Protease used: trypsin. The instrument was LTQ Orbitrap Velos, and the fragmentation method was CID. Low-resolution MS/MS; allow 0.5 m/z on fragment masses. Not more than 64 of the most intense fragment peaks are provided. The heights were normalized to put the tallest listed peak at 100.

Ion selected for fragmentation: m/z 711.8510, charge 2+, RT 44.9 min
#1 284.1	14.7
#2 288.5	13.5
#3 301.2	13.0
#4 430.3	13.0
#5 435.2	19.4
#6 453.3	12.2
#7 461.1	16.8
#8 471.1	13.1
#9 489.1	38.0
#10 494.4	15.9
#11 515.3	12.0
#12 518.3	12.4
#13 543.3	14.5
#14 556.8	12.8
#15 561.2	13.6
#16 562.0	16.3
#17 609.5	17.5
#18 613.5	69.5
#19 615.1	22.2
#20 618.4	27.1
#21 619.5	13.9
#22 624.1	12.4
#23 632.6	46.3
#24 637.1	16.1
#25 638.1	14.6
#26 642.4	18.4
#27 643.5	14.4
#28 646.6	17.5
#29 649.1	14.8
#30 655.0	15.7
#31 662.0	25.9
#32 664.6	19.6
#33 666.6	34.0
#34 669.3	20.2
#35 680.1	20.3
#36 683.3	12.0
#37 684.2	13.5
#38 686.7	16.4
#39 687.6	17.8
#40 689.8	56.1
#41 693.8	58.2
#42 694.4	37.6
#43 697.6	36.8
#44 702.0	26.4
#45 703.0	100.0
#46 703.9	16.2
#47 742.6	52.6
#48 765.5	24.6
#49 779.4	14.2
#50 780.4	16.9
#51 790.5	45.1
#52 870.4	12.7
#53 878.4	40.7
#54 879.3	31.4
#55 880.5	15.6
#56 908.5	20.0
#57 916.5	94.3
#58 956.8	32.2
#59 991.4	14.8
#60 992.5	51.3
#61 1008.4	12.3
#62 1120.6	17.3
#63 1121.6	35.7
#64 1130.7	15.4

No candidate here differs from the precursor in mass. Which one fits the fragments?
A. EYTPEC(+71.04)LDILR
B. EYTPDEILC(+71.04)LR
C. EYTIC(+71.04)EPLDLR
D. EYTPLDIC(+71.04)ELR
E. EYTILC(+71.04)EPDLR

Candidate C, EYTIC(+71.04)EPLDLR. Matched b and y ion counts: 3 for A, 3 for B, 6 for C, 4 for D and 4 for E.

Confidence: probable, 90%
Assignments:
288.5	y_2
613.5	y_5
742.6	y_6
916.5	y_7
1130.7	y_9
703.0	precursor-H2O++